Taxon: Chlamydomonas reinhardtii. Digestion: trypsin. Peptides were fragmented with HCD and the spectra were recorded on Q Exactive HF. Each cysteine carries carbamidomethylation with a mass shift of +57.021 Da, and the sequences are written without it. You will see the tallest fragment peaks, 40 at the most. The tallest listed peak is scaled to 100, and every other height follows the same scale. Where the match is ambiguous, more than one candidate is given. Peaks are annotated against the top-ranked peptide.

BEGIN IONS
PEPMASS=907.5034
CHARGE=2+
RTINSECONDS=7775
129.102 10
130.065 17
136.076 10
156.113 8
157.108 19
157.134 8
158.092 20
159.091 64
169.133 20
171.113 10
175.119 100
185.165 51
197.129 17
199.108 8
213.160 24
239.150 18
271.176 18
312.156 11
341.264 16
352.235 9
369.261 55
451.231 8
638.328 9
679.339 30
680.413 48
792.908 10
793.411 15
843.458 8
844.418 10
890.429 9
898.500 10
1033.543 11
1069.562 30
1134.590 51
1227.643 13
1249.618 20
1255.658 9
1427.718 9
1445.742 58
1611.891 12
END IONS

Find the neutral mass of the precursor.
1812.992 Da. Working: subtract the proton mass 1.00728 from the m/z, then multiply by 2.

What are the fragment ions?
y1 +R: 175.119
y9: 1033.543
y10 +T: 1134.590
y11 +D: 1249.618
y13 +PV: 1445.742
b2 +LV: 213.160
b3 +R: 369.261
b6 +PVD: 680.413
b10: 1069.562
y1-H2O: 157.108
y1-NH3: 158.092
y2-NH3: 271.176
y13-H2O: 1427.718
y14-NH3++: 792.908
b3-NH3: 352.235
a2: 185.165
a3: 341.264
precursor-H2O++: 898.500
internal-PV-CO: 169.133
internal-PV: 197.129
internal-PVD: 312.156
immonium W: 159.091
y14-NH3++ M+1: 793.411

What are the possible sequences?
LVRPVDTSSNWLSALR
Probability: 0.99

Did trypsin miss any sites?
It has none.

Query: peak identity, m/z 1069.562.
At m/z 1069.562 the ion is b10, which denotes the first 10 residues (LVRPVDTSSN), charge 1+.